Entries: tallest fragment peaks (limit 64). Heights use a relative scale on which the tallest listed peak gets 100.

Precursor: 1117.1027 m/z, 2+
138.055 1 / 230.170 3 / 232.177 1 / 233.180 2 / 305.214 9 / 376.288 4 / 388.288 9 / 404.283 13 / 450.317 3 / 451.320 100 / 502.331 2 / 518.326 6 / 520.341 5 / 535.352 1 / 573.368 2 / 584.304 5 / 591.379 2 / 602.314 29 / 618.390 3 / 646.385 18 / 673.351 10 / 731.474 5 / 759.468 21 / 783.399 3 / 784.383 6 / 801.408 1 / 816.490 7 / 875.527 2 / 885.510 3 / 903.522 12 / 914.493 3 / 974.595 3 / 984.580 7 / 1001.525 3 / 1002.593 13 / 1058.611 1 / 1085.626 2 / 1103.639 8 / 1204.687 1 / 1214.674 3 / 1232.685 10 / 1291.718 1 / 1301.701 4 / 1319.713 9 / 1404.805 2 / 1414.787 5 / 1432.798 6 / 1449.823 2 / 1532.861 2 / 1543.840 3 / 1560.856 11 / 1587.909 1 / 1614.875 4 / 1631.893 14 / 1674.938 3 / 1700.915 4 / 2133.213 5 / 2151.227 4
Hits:
  (+304.21)-VNQIGSVTESLQAC(+47.98)K(+304.21) (prob. 45%)
  (+304.21)-VNQIGSVTESIQAC(+47.98)K(+304.21) (prob. 45%)
Identified fragments, assuming the first: y1+ at 451.320, y2+ at 602.314, b4+ at 759.468, b3+ at 646.385, b13+ at 1631.893, b1+ at 404.283, b7+ at 1002.593, b6+ at 903.522, b12+ at 1560.856, y3+ at 673.351, b9+ at 1232.685, cleaved tag at 305.214, b10+ at 1319.713, b8+ at 1103.639, b5+ at 816.490, b7-H2O+ at 984.580, b11+ at 1432.798, y4-NH3+ at 784.383, b2+ at 518.326, b11-H2O+ at 1414.787, a4+ at 731.474, y2-H2O+ at 584.304, a1+ at 376.288, b13-NH3+ at 1614.875, b10-H2O+ at 1301.701, a7+ at 974.595, b9-H2O+ at 1214.674, a3+ at 618.390, b6-H2O+ at 885.510, y4-H2O+ at 783.399, b12-NH3+ at 1543.840, y6+ at 1001.525, y5+ at 914.493, a6+ at 875.527, b8-H2O+ at 1085.626, a11+ at 1404.805, a12+ at 1532.861, y4+ at 801.408, a9+ at 1204.687, a10+ at 1291.718

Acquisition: The sample material stems from Rattus norvegicus. Sample conditions: material: hippocampus; time: aged (70 weeks old at start); tmt mix: ethanol gavage and water gavage rats; fraction: 3. Proteins were cut into peptides with trypsin. Instrument of acquisition: Q Exactive HF.